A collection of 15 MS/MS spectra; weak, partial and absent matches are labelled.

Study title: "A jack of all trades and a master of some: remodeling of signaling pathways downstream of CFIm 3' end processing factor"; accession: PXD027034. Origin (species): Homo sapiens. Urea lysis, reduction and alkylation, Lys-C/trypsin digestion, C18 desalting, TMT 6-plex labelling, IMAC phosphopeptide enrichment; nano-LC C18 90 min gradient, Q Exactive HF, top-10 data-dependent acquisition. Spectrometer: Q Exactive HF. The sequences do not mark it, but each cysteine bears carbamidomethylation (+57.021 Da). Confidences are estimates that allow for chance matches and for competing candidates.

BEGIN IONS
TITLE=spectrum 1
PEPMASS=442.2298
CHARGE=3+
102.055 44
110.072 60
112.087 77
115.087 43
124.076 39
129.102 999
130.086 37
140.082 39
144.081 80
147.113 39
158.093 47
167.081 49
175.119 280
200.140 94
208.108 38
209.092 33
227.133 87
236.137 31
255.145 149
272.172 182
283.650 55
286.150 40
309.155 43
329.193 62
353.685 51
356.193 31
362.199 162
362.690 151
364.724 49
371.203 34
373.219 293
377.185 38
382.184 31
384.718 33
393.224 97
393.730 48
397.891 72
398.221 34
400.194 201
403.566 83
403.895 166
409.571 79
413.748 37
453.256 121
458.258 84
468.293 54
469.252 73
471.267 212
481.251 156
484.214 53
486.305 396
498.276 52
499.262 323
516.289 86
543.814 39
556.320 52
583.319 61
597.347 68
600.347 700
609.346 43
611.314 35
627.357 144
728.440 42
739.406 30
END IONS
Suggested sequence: RSSS[+79.9663]VKNITPR [0.35]; RSS[+79.9663]SVKNITPR [0.35]; RS[+79.9663]SSVKNITPR [0.30]
Peak annotations under the best match: [(112.09, "immonium R-17"), (158.09, "y1-17"), (175.12, "y1"), (255.15, "y2-17"), (272.17, "y2"), (356.19, "y3-17"), (364.72, "y6^2+"), (371.20, "b7-98^2+"), (373.22, "y3"), (400.19, "b4-98"), (409.57, "p-98^3+"), (468.29, "y4-18"), (486.31, "y4"), (499.26, "b5-98"), (583.32, "y5-17"), (600.35, "y5"), (627.36, "b6-98"), (728.44, "y6")]

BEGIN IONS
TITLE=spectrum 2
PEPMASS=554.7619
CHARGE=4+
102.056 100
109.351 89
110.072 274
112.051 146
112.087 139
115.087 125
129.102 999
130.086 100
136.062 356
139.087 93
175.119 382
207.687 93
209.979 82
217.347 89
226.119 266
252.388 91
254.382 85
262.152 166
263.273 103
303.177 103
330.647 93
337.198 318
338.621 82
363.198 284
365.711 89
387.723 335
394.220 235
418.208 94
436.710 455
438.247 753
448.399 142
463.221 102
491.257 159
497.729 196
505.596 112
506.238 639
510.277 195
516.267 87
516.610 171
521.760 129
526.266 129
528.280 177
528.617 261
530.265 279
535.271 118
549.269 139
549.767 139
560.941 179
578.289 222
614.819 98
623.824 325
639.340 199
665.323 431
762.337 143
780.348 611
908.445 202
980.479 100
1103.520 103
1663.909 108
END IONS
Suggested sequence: TPRT[+79.9663]PRT[+79.9663]PQLKDSSQTSR [0.50]; T[+79.9663]PRTPRT[+79.9663]PQLKDSSQTSR [0.35]; T[+79.9663]PRT[+79.9663]PRTPQLKDSSQTSR [0.10]
Peak annotations under the best match: [(112.09, "immonium R-17"), (175.12, "y1"), (226.12, "int(PQ)"), (262.15, "y2"), (337.20, "b3-18"), (363.20, "y3"), (436.71, "b7-98^2+"), (438.25, "b4-98"), (491.26, "y4"), (530.27, "p-98^4+"), (549.27, "b9-98^2+"), (549.77, "b9-98^2+ 13C"), (560.94, "y14^3+"), (578.29, "y5"), (614.82, "y11-18^2+"), (623.82, "y11^2+"), (665.32, "y6"), (762.34, "y7-18"), (780.35, "y7"), (908.45, "y8")]

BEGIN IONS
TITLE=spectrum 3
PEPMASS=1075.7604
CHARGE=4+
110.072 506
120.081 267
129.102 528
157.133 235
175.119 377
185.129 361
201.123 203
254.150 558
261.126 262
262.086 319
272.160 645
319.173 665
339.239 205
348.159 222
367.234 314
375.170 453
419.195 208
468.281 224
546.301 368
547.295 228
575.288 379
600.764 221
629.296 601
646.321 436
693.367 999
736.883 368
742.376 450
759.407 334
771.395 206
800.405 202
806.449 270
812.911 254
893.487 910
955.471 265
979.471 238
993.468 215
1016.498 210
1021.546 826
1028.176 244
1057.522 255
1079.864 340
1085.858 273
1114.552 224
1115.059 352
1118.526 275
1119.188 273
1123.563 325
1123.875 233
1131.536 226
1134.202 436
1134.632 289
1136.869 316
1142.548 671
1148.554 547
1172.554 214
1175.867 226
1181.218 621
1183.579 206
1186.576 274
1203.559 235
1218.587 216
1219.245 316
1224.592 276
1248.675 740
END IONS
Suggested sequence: not identified

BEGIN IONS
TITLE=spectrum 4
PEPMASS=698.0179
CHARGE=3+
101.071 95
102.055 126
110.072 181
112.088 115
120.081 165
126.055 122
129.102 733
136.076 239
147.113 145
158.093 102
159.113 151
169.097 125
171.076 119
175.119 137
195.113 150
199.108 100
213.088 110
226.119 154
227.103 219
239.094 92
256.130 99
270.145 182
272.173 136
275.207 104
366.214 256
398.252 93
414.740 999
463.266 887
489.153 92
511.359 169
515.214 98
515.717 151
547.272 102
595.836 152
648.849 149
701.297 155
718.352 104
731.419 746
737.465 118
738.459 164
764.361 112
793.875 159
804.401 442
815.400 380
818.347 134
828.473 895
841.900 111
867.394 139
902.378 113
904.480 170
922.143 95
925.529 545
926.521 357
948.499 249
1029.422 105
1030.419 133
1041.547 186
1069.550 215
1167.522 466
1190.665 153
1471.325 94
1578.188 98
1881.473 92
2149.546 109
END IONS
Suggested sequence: no peptide assigned

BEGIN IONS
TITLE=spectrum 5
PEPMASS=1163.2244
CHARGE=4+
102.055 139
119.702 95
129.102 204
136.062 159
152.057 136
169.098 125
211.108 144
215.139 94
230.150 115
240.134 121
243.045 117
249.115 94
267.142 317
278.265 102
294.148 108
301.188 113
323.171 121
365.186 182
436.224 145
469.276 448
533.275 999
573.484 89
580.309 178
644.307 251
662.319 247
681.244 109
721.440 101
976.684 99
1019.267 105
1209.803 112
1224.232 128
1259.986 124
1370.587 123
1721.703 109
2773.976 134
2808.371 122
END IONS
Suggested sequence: not identified

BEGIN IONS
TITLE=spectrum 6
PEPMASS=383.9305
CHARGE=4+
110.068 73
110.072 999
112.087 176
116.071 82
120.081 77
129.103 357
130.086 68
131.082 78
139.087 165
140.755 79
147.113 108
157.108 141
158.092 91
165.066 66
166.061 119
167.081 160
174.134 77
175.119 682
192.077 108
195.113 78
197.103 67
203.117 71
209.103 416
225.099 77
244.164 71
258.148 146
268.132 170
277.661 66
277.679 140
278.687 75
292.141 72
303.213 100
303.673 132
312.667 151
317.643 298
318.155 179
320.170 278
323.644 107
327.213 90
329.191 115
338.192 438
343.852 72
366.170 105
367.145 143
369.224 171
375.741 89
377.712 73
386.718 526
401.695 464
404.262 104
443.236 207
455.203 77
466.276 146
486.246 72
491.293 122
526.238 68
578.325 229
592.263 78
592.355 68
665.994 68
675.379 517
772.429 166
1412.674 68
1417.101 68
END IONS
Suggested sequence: AHT[+79.9663]FSHPPSSTKR [0.50]; AHTFS[+79.9663]HPPSSTKR [0.45]
Peak annotations under the best match: [(110.07, "immonium H"), (112.09, "immonium R-17"), (120.08, "immonium F"), (157.11, "y1-18"), (158.09, "y1-17"), (175.12, "y1"), (195.11, "int(PP)"), (197.10, "int(SH-28)"), (209.10, "b2"), (225.10, "int(SH)"), (258.15, "y7^3+"), (292.14, "b3-98"), (303.21, "y2"), (329.19, "y6-18^2+"), (338.19, "y6^2+"), (366.17, "y12^4+"), (377.71, "y7-18^2+"), (386.72, "y7^2+"), (404.26, "y3"), (491.29, "y4"), (526.24, "b5-98"), (578.33, "y5"), (675.38, "y6"), (772.43, "y7")]

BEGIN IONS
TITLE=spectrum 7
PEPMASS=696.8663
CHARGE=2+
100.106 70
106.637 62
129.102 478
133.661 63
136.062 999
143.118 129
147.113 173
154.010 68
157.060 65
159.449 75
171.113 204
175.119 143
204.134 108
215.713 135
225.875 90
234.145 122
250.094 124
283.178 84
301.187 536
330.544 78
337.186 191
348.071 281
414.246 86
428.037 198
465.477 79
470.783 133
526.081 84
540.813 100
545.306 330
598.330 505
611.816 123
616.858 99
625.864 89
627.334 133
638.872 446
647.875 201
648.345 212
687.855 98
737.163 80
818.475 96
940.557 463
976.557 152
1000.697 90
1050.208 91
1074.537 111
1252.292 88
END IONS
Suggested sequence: no reliable match

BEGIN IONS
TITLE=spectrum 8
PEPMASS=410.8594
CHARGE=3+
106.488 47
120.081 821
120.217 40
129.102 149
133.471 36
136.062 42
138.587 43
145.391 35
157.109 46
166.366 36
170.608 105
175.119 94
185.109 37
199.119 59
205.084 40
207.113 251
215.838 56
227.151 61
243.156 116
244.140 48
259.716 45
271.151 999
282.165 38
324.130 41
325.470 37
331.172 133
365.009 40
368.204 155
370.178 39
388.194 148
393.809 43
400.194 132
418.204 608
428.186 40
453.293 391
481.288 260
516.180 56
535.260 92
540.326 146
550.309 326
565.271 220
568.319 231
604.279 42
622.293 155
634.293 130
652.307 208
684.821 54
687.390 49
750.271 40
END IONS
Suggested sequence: RGGPISFSSS[+79.9663]R [0.85]; RGGPISFSS[+79.9663]SR [0.10]
Stretches of unproven order: R1-G3, S8-S10
Peak annotations under the best match: [(120.08, "immonium F"), (157.11, "y1-18"), (175.12, "y1"), (243.16, "a3"), (244.14, "y2-98"), (271.15, "b3"), (331.17, "y3-98"), (368.20, "b4"), (418.20, "y4-98"), (453.29, "a5"), (481.29, "b5"), (516.18, "y4"), (540.33, "a6"), (550.31, "b6-18"), (565.27, "y5-98"), (568.32, "b6"), (652.31, "y6-98")]

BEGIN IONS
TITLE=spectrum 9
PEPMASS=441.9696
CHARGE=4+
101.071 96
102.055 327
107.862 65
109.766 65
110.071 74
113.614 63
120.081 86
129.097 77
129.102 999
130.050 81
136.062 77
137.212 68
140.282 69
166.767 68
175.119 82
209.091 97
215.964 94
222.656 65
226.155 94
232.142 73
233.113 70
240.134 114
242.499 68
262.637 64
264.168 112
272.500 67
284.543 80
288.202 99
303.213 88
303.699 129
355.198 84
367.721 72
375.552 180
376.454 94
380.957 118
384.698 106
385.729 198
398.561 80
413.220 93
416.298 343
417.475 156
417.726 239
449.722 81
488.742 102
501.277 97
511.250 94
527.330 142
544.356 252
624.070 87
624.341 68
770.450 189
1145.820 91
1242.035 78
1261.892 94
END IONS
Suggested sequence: [+42.0106]-SKSES[+79.9663]PKEPEQLRK [0.75]; [+42.0106]-SKS[+79.9663]ESPKEPEQLRK [0.10]; [+42.0106]-S[+79.9663]KSESPKEPEQLRK [0.10]
Peak annotations under the best match: [(101.07, "immonium Q"), (102.06, "a1"), (129.10, "y1-18"), (130.05, "b1"), (240.13, "b2-18"), (264.17, "y4-17^2+"), (303.21, "y2"), (355.20, "int(PKE)"), (375.55, "y9^3+"), (384.70, "b7-98^2+"), (385.73, "y6^2+"), (416.30, "y3"), (417.48, "p-98^4+"), (417.73, "p-98^4+ 13C"), (527.33, "y4-17"), (544.36, "y4"), (624.34, "int(PEQLR)"), (770.45, "y6")]

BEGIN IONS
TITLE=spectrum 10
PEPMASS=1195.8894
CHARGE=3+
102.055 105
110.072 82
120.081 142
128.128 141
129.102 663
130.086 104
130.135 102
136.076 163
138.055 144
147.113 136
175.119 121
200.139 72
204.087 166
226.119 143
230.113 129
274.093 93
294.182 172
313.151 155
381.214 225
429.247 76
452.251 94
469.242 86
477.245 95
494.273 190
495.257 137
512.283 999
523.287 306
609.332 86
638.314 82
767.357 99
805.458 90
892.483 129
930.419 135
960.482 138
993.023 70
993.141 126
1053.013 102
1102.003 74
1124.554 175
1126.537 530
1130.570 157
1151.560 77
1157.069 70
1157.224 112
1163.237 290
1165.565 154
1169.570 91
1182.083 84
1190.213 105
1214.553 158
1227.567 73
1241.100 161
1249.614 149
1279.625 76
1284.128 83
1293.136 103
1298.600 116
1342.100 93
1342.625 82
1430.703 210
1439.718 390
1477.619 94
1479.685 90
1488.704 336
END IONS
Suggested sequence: AKTQT[+79.9663]PPVSPAPQPTEERLPSS[+79.9663]PVYEDAASFK [0.75]; AKTQT[+79.9663]PPVSPAPQPTEERLPS[+79.9663]SPVYEDAASFK [0.15]
Peak annotations under the best match: [(102.06, "immonium E"), (120.08, "immonium F"), (129.10, "y1-18"), (130.09, "y1-17"), (136.08, "immonium Y"), (147.11, "y1"), (200.14, "b2"), (226.12, "int(PQ)"), (230.11, "int(TQ)"), (294.18, "y2"), (381.21, "y3"), (429.25, "b4"), (452.25, "y4"), (512.28, "b5-98"), (523.29, "y5"), (609.33, "b6-98"), (638.31, "y6"), (767.36, "y7"), (805.46, "b8-98"), (892.48, "b9-98"), (930.42, "y8"), (1053.01, "y19-98^2+"), (1102.00, "y19^2+"), (1126.54, "y10"), (1163.24, "p-98^3+"), (1165.57, "y21-98^2+"), (1190.21, "p-17^3+"), (1214.55, "y21^2+"), (1249.61, "y23-98^2+"), (1279.63, "b24-98^2+"), (1293.14, "y24-98^2+"), (1298.60, "y23^2+"), (1439.72, "y27-98^2+"), (1477.62, "y13"), (1488.70, "y27^2+")]

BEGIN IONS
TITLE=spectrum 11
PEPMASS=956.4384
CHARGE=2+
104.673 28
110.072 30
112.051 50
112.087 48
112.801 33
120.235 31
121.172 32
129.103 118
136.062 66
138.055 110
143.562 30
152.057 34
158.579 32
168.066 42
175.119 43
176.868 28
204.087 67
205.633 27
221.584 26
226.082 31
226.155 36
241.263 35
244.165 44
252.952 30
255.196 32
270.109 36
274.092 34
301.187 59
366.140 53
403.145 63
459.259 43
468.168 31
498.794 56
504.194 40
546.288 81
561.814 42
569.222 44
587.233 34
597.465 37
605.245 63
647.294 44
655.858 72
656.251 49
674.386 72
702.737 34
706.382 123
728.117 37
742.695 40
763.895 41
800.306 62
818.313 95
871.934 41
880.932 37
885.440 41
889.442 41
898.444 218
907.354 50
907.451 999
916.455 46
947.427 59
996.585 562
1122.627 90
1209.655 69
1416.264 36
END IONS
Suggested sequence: ASEDTTSGS[+79.9663]PPKKSSAGPK [0.95]
Stretches of unproven order: A1-D4, S7-S9, P10-K12, S15-A16, P18-K19
Peak annotations: [(129.10, "y1-18"), (226.16, "y2-18"), (244.17, "y2"), (270.11, "b3-18"), (301.19, "y3"), (403.15, "b4"), (459.26, "y5"), (498.79, "y10^2+"), (504.19, "b5"), (546.29, "y6"), (561.81, "y12-98^2+"), (587.23, "b6-18"), (605.25, "b6"), (655.86, "y14-98^2+"), (674.39, "y7"), (706.38, "y15-98^2+"), (763.90, "y16-98^2+"), (818.31, "b9-98"), (871.93, "y18-98^2+"), (907.45, "p-98^2+"), (947.43, "p-18^2+"), (996.59, "y10"), (1122.63, "y12-98"), (1209.66, "y13-98")]

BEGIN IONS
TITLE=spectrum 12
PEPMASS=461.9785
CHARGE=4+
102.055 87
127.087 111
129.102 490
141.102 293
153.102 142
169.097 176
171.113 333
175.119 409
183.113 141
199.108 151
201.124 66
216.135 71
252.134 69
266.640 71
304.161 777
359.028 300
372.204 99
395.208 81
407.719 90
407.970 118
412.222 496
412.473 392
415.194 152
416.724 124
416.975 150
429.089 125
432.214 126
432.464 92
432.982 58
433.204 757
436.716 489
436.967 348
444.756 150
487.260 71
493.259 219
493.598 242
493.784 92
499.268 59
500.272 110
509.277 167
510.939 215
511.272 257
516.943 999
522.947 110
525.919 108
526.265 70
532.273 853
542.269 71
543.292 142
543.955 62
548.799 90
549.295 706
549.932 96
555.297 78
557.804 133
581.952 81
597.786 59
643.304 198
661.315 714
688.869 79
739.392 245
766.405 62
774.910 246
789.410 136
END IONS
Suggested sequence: TPATKRS[+79.9663]FSKEVEER [0.50]; TPATKRSFS[+79.9663]KEVEER [0.40]; TPAT[+79.9663]KRSFSKEVEER [0.10]
Peak annotations under the best match: [(102.06, "immonium E"), (171.11, "a2"), (175.12, "y1"), (199.11, "b2"), (252.13, "b3-18"), (266.64, "y4^2+"), (304.16, "y2"), (395.21, "y6^2+"), (415.19, "y3-18"), (433.20, "y3"), (436.72, "y14^4+"), (436.97, "y14^4+ 13C"), (525.92, "y12^3+"), (532.27, "y4"), (581.95, "y14^3+"), (643.30, "y5-18"), (661.32, "y5"), (688.87, "y11-98^2+"), (739.39, "y12-98^2+"), (774.91, "y13-98^2+"), (789.41, "y6")]

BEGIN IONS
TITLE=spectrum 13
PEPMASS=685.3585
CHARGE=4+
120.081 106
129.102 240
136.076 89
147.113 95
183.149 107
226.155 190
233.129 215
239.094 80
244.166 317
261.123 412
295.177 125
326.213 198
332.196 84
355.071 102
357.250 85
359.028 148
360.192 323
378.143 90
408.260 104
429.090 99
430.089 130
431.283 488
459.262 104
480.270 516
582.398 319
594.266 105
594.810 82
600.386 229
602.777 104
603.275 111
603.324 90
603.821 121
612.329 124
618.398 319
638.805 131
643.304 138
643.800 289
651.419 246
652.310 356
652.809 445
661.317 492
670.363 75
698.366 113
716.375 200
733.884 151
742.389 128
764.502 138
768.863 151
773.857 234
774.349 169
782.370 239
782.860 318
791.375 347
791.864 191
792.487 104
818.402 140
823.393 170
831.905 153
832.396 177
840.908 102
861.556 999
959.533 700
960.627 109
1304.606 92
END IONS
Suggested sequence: QSTKRS[+79.9663]PQQTVPYVVPLS[+79.9663]PKLPK [0.60]; QS[+79.9663]TKRSPQQTVPYVVPLS[+79.9663]PKLPK [0.20]; QST[+79.9663]KRSPQQTVPYVVPLS[+79.9663]PKLPK [0.10]; QSTKRSPQQT[+79.9663]VPYVVPLS[+79.9663]PKLPK [0.05]
Peak annotations under the best match: [(129.10, "y1-18"), (136.08, "immonium Y"), (147.11, "y1"), (226.16, "y2-18"), (233.13, "int(PY-28)"), (244.17, "y2"), (261.12, "int(PY)"), (326.21, "y6-98^2+"), (357.25, "y3"), (360.19, "int(VPY)"), (378.14, "int(PLS[+79.9663])"), (431.28, "y8-98^2+"), (459.26, "int(VPYV)"), (480.27, "y8^2+"), (582.40, "y5"), (602.78, "b10-18^2+"), (603.28, "b10-17^2+"), (612.33, "b11-98^2+"), (651.42, "y6-98"), (652.31, "b11-18^2+"), (652.81, "b11-17^2+"), (661.32, "b11^2+"), (670.36, "b6-98"), (716.38, "int(PLS[+79.9663]PKL)"), (742.39, "b13-98^2+"), (764.50, "y7-98"), (782.37, "b13-18^2+"), (782.86, "b13-17^2+"), (791.38, "b13^2+"), (791.86, "b13^2+ 13C"), (831.91, "b14-18^2+"), (832.40, "b14-18^2+ 13C"), (840.91, "b14^2+"), (861.56, "y8-98"), (959.53, "y8"), (960.63, "y9-98"), (1304.61, "b11-17")]

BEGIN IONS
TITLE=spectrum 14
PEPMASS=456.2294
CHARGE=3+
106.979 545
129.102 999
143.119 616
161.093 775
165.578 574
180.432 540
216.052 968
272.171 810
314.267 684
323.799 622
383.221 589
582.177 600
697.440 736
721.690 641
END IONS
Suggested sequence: no confident match

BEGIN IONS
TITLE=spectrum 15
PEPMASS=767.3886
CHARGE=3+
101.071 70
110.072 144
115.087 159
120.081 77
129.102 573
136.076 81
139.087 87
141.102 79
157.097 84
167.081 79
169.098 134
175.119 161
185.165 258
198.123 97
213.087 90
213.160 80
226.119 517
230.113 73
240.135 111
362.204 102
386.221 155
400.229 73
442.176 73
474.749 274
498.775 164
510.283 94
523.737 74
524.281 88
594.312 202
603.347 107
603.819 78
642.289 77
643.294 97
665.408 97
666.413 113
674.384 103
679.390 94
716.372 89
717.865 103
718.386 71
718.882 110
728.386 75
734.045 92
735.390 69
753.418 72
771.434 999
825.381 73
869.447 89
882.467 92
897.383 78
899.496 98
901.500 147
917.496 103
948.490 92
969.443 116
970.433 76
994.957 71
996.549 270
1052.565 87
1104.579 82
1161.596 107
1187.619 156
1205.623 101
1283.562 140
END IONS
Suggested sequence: unknown